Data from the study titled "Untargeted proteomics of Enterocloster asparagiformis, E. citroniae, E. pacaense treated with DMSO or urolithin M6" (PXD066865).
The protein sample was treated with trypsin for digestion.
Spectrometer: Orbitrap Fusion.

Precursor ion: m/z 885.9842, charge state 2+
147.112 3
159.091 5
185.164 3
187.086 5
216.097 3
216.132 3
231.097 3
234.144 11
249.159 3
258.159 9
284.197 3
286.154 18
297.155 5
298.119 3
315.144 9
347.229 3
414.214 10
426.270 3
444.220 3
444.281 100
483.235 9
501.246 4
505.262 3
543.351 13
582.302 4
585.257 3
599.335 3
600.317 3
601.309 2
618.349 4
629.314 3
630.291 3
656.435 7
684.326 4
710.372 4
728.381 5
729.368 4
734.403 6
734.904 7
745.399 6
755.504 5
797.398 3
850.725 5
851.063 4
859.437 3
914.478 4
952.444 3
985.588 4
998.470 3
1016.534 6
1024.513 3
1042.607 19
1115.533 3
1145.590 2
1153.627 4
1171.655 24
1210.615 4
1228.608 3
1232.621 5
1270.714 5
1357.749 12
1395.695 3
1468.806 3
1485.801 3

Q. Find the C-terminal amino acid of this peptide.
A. K = lysine.

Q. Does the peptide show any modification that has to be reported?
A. No, none.

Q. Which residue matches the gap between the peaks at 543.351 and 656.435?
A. Spacing 113.084 -> leucine or isoleucine (L/I), residue mass 113.084.

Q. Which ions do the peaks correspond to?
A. {"y1": 147.112, "imm(W)": 159.091, "internal QS": 216.097, "y2-18": 216.132, "internal TE": 231.097, "y2": 234.144, "a2": 258.159, "b2": 286.154, "internal WQ": 315.144, "y3": 347.229, "b3": 414.214, "y4-18": 426.270, "y4": 444.281, "b4-18": 483.235, "b4": 501.246, "y5": 543.351, "b5-18": 582.302, "b5": 600.317, "y6": 656.435, "b6": 729.368, "y14-18^2+": 734.403, "y14-17^2+": 734.904, "y7": 755.504, "y9": 985.588, "b9-18": 998.470, "y10": 1042.607, "b10": 1115.533, "y11-18": 1153.627, "y11": 1171.655, "b11-18": 1210.615, "b11": 1228.608, "y12": 1270.714, "y13": 1357.749, "y14-17": 1468.806, "y14": 1485.801}

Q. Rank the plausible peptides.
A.
1. VWQSVEGTEVLVPLSK - high, 99%

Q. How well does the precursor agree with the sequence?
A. Referenced to the computed m/z of 885.9855, the error is -1.4 ppm.